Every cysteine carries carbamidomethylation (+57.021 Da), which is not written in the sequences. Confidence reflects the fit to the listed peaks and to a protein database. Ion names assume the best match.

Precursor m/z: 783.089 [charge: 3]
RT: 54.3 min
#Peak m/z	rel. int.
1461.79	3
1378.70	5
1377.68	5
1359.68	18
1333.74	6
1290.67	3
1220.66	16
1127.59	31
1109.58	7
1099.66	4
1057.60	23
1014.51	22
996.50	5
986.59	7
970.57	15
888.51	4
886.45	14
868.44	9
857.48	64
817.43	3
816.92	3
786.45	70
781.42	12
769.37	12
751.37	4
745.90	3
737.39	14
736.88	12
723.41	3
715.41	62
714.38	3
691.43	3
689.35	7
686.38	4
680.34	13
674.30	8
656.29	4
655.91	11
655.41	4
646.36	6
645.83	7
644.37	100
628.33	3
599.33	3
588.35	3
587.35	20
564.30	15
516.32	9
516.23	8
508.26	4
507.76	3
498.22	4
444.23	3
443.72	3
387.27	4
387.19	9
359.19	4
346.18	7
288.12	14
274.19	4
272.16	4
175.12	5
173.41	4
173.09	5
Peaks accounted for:
- y1 +R, 175.12
- y2 +V, 274.19
- y3 +I, 387.27
- y4 +E, 516.32
- y5 +A, 587.35
- y6 +G, 644.37
- y7 +A, 715.41
- y8 +A, 786.45
- y9 +A, 857.48
- y10 +L, 970.57
- y11 +S, 1057.60
- y12 +Y, 1220.66
- y13 +I, 1333.74
- b2 +TA, 173.09
- b3 +D, 288.12
- b4 +V, 387.19
- b5 +E, 516.23
- b7 +GT, 674.30
- b9 +LV, 886.45
- b10 +Q, 1014.51
- b11 +I, 1127.59
- b12 +Y, 1290.67
- b13 +S, 1377.68
- b5-H2O, 498.22
- b7-H2O, 656.29
- b8-H2O, 769.37
- b9-H2O, 868.44
- b10-H2O, 996.50
- b11-H2O, 1109.58
- b13-H2O, 1359.68
- a4, 359.19
- internal-GTL, 272.16
Sequence: TADVEGTLVQIYSLAAAGAEIVR [0.99]
Intensity explained: 76%; Cleavages seen: 19 of 22; Taxon: Ferrimicrobium acidiphilum

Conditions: The material is from Ferrimicrobium acidiphilum DSM 19497. The sample: strain: DSM 19497; material: cells. Digestion protease: trypsin. Fragmentation by HCD; spectra measured on Orbitrap Fusion.